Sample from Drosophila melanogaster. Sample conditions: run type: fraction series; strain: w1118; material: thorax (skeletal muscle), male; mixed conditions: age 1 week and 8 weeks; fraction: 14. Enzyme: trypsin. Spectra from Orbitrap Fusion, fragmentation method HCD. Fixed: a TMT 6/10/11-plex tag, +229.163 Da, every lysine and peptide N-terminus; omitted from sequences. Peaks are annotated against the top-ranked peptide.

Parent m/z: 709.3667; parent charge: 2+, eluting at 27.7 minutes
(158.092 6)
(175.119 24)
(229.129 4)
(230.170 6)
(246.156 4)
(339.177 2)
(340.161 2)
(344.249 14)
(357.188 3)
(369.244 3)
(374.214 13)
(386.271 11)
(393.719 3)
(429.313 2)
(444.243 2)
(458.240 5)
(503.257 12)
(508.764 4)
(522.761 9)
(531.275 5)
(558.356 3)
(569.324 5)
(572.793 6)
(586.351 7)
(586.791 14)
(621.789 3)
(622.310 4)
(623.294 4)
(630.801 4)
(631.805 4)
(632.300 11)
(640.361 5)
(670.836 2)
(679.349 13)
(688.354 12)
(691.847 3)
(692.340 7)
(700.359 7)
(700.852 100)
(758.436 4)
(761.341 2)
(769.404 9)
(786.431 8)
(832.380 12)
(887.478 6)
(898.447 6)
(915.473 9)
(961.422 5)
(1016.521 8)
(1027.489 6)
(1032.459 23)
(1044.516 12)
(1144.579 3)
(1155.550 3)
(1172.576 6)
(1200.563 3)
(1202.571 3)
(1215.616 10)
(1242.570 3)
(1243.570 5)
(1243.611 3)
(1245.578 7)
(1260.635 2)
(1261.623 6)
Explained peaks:
158.092  y1-NH3
175.119  y1
229.129  y2-NH3
230.170  intact tag
246.156  y2
357.188  y3-NH3
374.214  y3
386.271  b1
393.719  b5++
429.313  a2
458.240  b6++
503.257  y4
522.761  b7++
558.356  a3
569.324  b3-NH3
586.351  b3
586.791  b8++
622.310  b9++
632.300  y5
640.361  b4-NH3
700.359  parent-H2O++
700.852  parent-NH3++
758.436  a5
761.341  y6
769.404  b5-NH3
786.431  b5
832.380  y7
887.478  a6
898.447  b6-NH3
915.473  b6
961.422  y8
1016.521  a7
1027.489  b7-NH3
1032.459  y9
1044.516  b7
1144.579  a8
1155.550  b8-NH3
1172.576  b8
1215.616  a9
1243.611  b9
Peptide: RAEAEEEQAR
ID confidence: almost certain
Theoretical neutral mass: 1416.7160 Da; Mass error: +2.0 ppm; Intensity explained: 77%; Bond coverage: 9 of 9; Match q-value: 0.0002; Protein's organism: Drosophila melanogaster; Order not fixed by the main ion series: none